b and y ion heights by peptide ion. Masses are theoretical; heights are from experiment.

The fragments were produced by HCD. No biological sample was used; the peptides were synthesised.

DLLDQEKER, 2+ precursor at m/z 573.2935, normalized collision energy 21
175.119; 18% "y1"
229.118; 52% "b2"
304.162; 11% "y2"
342.202; 20% "b3"
345.182; 3% "y5^2"
402.696; 20% "y6^2"
432.257; 21% "y3"
457.229; 22% "b4"
459.238; 100% "y7^2"
515.780; 99% "y8^2"
561.299; 14% "y4"
585.288; 4% "b5"
689.358; 44% "y5"
714.330; 14% "b6"
804.385; 66% "y6"
917.469; 37% "y7"
971.468; 13% "b8"

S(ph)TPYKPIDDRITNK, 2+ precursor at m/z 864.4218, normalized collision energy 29
147.113; 2% "y1"
261.156; 3% "y2"
362.203; 3% "y3"
600.341; 12% "y10^2"
631.389; 10% "y5"
681.872; 3% "y11^2"
730.399; 87% "y12^2"
746.416; 31% "y6"
780.923; 23% "y13^2"
791.369; 4% "b13^2"
861.442; 5% "y7"
982.428; 7% "b8"
1071.579; 100% "y9"
1199.674; 13% "y10"
1362.738; 16% "y11"
1459.790; 2% "y12"

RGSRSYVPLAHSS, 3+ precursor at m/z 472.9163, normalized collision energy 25
106.050; 2% "y1"
193.082; 11% "y2"
229.135; 1% "b4^2"
330.141; 6% "y3"
401.178; 2% "y4"
403.717; 3% "b7^2"
508.785; 11% "b9^2"
544.295; 100% "b5"
611.315; 3% "y6"
612.833; 25% "b11^2"

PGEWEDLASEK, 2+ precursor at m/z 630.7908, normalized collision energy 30
147.113; 21% "y1"
155.081; 57% "b2"
276.155; 11% "y2"
284.124; 85% "b3"
363.187; 43% "y3"
434.225; 31% "y4"
470.203; 20% "b4"
489.232; 2% "y8^2"
547.309; 33% "y5"
599.246; 19% "b5"
662.336; 40% "y6"
714.273; 25% "b6"
791.378; 55% "y7"
827.357; 7% "b7"
898.394; 8% "b8"
977.457; 73% "y8"
985.426; 4% "b9"
1106.500; 34% "y9"
1114.469; 2% "b10"
1163.521; 100% "y10"

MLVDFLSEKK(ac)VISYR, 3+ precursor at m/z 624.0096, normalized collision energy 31
175.119; 9% "y1"
245.132; 26% "b2"
338.182; 2% "y2"
425.214; 11% "y3"
459.227; 3% "b4"
468.287; 4% "y7^2"
538.298; 13% "y4"
576.325; 15% "y9^2"
632.867; 13% "y10^2"
637.367; 11% "y5"
706.401; 39% "y11^2"
763.914; 50% "y12^2"
807.472; 19% "y6"
813.448; 100% "y13^2"
869.991; 22% "y14^2"
935.567; 12% "y7"
1064.610; 8% "y8"
1151.642; 20% "y9"
1264.726; 4% "y10"

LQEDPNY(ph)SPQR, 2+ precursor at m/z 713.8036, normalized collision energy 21
175.119; 4% "y1"
242.150; 63% "b2"
371.193; 31% "b3"
400.230; 17% "y3"
471.197; 10% "y7^2"
486.219; 51% "b4"
487.262; 33% "y4"
528.711; 1% "y8^2"
593.232; 16% "y9^2"
657.262; 13% "y10^2"
697.315; 2% "b6"
730.292; 6% "y5"
844.335; 4% "y6"
940.345; 22% "b7"
941.388; 100% "y7"
1027.377; 8% "b8"
1056.415; 45% "y8"
1185.457; 48% "y9"
1252.488; 3% "b10"

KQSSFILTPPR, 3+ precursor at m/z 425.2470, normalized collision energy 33
175.119; 36% "y1"
185.116; 18% "y3^2"
235.640; 4% "y4^2"
257.161; 8% "b2"
272.172; 26% "y2"
344.193; 5% "b3"
369.224; 100% "y3"
431.225; 8% "b4"
453.258; 4% "b8^2"
470.272; 88% "y4"
578.293; 53% "b5"
583.356; 58% "y5"
691.377; 39% "b6"
696.440; 3% "y6"
804.461; 6% "b7"

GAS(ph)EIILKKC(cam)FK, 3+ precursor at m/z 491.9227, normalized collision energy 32
129.066; 53% "b2"
147.113; 39% "y1"
291.657; 5% "y4^2"
294.181; 17% "y2"
296.064; 8% "b3"
355.705; 22% "y5^2"
412.247; 36% "y6^2"
425.107; 4% "b4"
454.212; 48% "y3"
468.789; 78% "y7^2"
525.331; 100% "y8^2"
538.191; 5% "b5"
582.307; 88% "y4"
589.852; 47% "y9^2"
673.351; 26% "y10^2"
710.402; 78% "y5"
823.486; 88% "y6"
936.570; 53% "y7"
1049.654; 5% "y8"

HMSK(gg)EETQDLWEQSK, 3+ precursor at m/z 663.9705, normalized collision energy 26
147.113; 12% "y1"
234.145; 18% "y2"
269.107; 20% "b2"
362.203; 18% "y3"
364.163; 5% "b5^2"
428.685; 12% "b6^2"
479.208; 26% "b7^2"
491.246; 39% "y4"
517.251; 6% "y8^2"
543.238; 27% "b8^2"
567.775; 9% "y9^2"
598.277; 10% "b4"
600.751; 58% "b9^2"
657.293; 31% "b10^2"
677.325; 100% "y5"
727.319; 15% "b5"
750.333; 11% "b11^2"
790.409; 48% "y6"
817.886; 6% "y12^2"
856.362; 24% "b6"
861.402; 26% "y13^2"
905.436; 97% "y7"
926.923; 12% "y14^2"
957.409; 14% "b7"
1033.495; 28% "y8"
1134.543; 23% "y9"
1200.495; 5% "b9"
1263.585; 5% "y10"
1392.628; 6% "y11"

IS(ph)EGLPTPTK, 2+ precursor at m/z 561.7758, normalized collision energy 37
147.113; 14% "y1"
248.160; 9% "y2"
272.160; 2% "y5^2"
281.090; 3% "b2"
345.213; 100% "y3"
446.261; 9% "y4"
543.314; 70% "y5"
656.398; 6% "y6"
713.419; 14% "y7"
842.462; 5% "y8"
1009.460; 2% "y9"